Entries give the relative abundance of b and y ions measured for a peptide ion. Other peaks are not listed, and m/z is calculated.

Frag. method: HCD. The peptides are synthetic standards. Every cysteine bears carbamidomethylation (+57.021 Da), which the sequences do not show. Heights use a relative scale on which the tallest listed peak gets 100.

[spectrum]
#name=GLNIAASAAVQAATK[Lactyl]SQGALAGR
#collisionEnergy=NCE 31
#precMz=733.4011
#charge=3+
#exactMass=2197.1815
171.113 32 = b2+, 175.119 36 = y1+, 232.140 45 = y2+, 285.156 94 = b3+, 303.178 36 = y3+, 336.693 7 = y7++
398.240 27 = b4+, 416.262 16 = y4+, 469.277 16 = b5+, 487.299 15 = y5+, 540.314 14 = b6+, 544.320 47 = y6+
566.309 2 = y11++, 627.346 6 = b7+, 665.857 1 = y13++, 672.379 25 = y7+, 698.383 9 = b8+, 715.392 28 = y14++
720.396 2 = b15++, 750.910 2 = y15++, 759.411 100 = y8+, 769.420 12 = b9+, 786.429 6 = y16++, 856.452 6 = b18++
868.489 2 = b10+, 959.527 33 = y9+, 996.547 3 = b11+, 1014.545 1 = y21++, 1060.575 39 = y10+, 1067.584 10 = b12+
1131.612 38 = y11+, 1202.649 25 = y12+, 1239.669 5 = b14+, 1330.707 12 = y13+, 1429.776 5 = y14+

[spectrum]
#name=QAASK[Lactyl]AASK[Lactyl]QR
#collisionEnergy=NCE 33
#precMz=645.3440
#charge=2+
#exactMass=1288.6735
175.119 20 = y1+, 200.103 26 = b2+, 271.140 17 = b3+, 303.178 11 = y2+, 590.326 25 = y4+, 661.363 77 = y5+
732.400 100 = y6+, 932.516 25 = y7+, 1019.548 58 = y8+, 1090.585 56 = y9+, 1161.622 11 = y10+

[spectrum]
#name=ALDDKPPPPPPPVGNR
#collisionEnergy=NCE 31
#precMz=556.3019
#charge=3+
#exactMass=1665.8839
175.119 90 = y1+, 185.128 60 = b2+, 289.162 12 = y2+, 300.155 11 = b3+, 320.182 15 = y6++, 346.183 1 = y3+
368.709 9 = y7++, 369.195 100 = b7++, 415.182 14 = b4+, 417.235 20 = y8++, 417.721 54 = b8++, 445.252 9 = y4+
465.761 4 = y9++, 466.248 19 = b9++, 514.288 21 = y10++, 542.305 72 = y5+, 543.277 10 = b5+, 562.814 17 = y11++
639.357 80 = y6+, 736.410 79 = y7+, 741.889 8 = y14++, 833.463 38 = y8+, 834.436 10 = b8+, 930.516 42 = y9+
1027.568 3 = y10+

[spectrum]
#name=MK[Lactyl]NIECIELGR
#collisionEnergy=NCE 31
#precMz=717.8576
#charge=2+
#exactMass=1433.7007
175.119 100 = y1+, 232.140 6 = y2+, 294.179 2 = y5++, 332.164 21 = b2+, 345.224 10 = y3+, 438.716 1 = y7++
446.207 12 = b3+, 474.267 8 = y4+, 559.291 3 = b4+, 587.351 5 = y5+, 602.291 1 = b9++, 630.802 3 = b10++
876.424 1 = y7+

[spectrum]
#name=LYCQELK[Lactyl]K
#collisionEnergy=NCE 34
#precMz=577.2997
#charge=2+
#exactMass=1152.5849
147.113 100 = y1+, 277.155 60 = b2+, 347.229 85 = y2+, 460.313 53 = y3+, 589.356 57 = y4+, 717.414 64 = y5+

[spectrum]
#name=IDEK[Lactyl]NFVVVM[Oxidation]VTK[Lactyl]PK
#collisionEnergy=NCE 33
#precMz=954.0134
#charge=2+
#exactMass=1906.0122
147.113 26 = y1+, 229.118 38 = b2+, 244.166 100 = y2+, 358.161 18 = b3+, 444.282 59 = y3+, 545.329 55 = y4+
558.277 27 = b4+, 644.398 23 = y5+, 672.320 14 = b5+, 791.433 27 = y6+, 819.388 14 = b6+, 890.502 52 = y7+
918.457 5 = b7+, 989.570 69 = y8+, 1017.525 8 = b8+, 1088.638 52 = y9+, 1235.707 25 = y10+, 1349.750 24 = y11+

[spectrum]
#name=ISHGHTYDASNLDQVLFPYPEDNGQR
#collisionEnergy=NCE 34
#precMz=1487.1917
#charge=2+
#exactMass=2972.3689
175.119 58 = y1+, 474.242 54 = y4+, 815.364 52 = y7+, 1075.480 100 = y9+, 1222.549 51 = y10+, 1562.760 34 = y13+

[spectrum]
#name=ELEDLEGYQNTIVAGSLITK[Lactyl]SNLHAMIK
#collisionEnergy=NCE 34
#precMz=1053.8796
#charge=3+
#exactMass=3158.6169
147.113 30 = y1+, 243.134 86 = b2+, 260.197 14 = y2+, 372.177 19 = b3+, 391.237 20 = y3+, 462.274 26 = y4+
487.203 57 = b4+, 599.333 52 = y5+, 600.288 13 = b5+, 712.417 14 = y6+, 826.460 21 = y7+, 828.461 14 = y15++
913.492 60 = y8+, 1113.609 31 = y9+, 1214.656 100 = y10+, 1327.740 49 = y11+, 1440.824 28 = y12+, 1527.856 11 = y13+
1584.878 59 = y14+, 1655.915 77 = y15+, 1754.983 51 = y16+

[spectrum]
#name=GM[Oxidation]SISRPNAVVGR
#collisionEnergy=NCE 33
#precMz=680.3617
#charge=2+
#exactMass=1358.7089
175.119 54 = y1+, 205.064 14 = b2+, 232.140 14 = y2+, 292.096 12 = b3+, 331.209 8 = y3+, 434.759 12 = y8++
465.727 8 = b9++, 478.275 7 = y9++, 534.817 21 = y10++, 578.333 14 = y11++, 648.313 31 = b6+, 712.410 100 = y7+
930.446 8 = b9+, 1029.515 17 = b10+, 1128.583 8 = b11+, 1185.604 10 = b12+

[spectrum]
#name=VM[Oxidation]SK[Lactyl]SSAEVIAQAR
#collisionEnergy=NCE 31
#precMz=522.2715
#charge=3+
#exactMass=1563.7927
175.119 45 = y1+, 246.156 8 = y2+, 247.111 10 = b2+, 267.633 1 = b4++, 279.672 6 = y5++, 311.149 4 = b5++
334.143 5 = b3+, 354.665 2 = b6++, 374.215 21 = y3+, 390.184 2 = b7++, 445.252 100 = y4+, 454.705 4 = b8++
504.239 20 = b9++, 534.259 8 = b4+, 558.336 85 = y5+, 621.291 5 = b5+, 657.404 41 = y6+, 708.323 3 = b6+
733.369 3 = y13++, 779.360 8 = b7+, 786.447 7 = y7+, 857.484 4 = y8+, 908.403 12 = b8+, 1007.471 5 = b9+
1031.548 1 = y10+

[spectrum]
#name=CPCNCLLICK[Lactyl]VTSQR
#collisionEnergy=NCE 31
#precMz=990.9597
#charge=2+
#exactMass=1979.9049
175.119 100 = y1+, 303.178 17 = y2+, 390.210 62 = y3+, 491.257 73 = y4+, 532.164 34 = b4+, 588.824 3 = y9++
590.326 29 = y5+, 725.381 14 = y11++, 790.442 31 = y6+, 910.944 16 = y14++, 918.363 2 = b7+, 1176.641 21 = y9+
1391.594 6 = b10+, 1563.798 17 = y12+, 1678.742 3 = b13+, 1820.882 3 = y14+

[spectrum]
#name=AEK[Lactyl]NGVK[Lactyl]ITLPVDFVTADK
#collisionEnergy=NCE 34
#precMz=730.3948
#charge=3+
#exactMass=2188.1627
147.113 3 = y1+, 201.087 5 = b2+, 262.140 5 = y2+, 333.177 5 = y3+, 401.203 12 = b3+, 434.225 22 = y4+
436.230 13 = b7++, 492.772 1 = b8++, 496.258 18 = y9++, 515.246 4 = b4+, 533.293 9 = y5+, 543.295 3 = b9++
552.800 1 = y10++, 572.267 6 = b5+, 671.336 26 = b6+, 680.361 12 = y6+, 755.412 1 = b13++, 795.388 21 = y7+
871.452 16 = b7+, 894.457 10 = y8+, 984.536 3 = b8+, 991.509 100 = y9+, 1085.584 2 = b9+, 1104.594 11 = y10+
1198.668 1 = b10+, 1205.641 14 = y11+, 1318.725 6 = y12+

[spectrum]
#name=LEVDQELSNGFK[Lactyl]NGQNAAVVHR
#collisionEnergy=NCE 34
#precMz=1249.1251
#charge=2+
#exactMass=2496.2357
175.119 90 = y1+, 243.134 56 = b2+, 312.178 87 = y2+, 342.202 17 = b3+, 411.246 100 = y3+, 457.229 11 = b4+
510.315 39 = y4+, 581.352 35 = y5+, 585.288 17 = b5+, 652.389 26 = y6+, 714.330 36 = b6+, 766.432 39 = y7+
894.490 13 = y8+, 951.512 52 = y9+, 1065.555 66 = y10+, 1265.671 50 = y11+, 1412.739 27 = y12+, 1469.761 58 = y13+
1583.804 37 = y14+, 1670.836 60 = y15+, 1783.920 22 = y16+, 1912.962 11 = y17+

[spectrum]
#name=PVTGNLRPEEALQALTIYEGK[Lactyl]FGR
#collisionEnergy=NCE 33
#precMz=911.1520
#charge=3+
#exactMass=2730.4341
175.119 35 = y1+, 197.128 57 = b2+, 232.140 14 = y2+, 298.176 15 = b3+, 355.198 5 = b4+, 379.209 21 = y3+
469.241 6 = b5+, 547.285 27 = b10++, 579.325 12 = y4+, 582.325 7 = b6+, 582.804 44 = b11++, 636.346 64 = y5+
639.346 23 = b12++, 703.375 38 = b13++, 738.426 15 = b7+, 738.894 17 = b14++, 765.389 39 = y6+, 928.452 100 = y7+
1041.536 52 = y8+, 1048.555 6 = b19++, 1093.564 13 = b10+, 1142.584 74 = y9+, 1164.601 22 = b11+, 1250.658 14 = b22++
1255.668 18 = y10+, 1277.685 37 = b12+, 1326.705 13 = y11+, 1405.743 31 = b13+, 1476.781 10 = b14+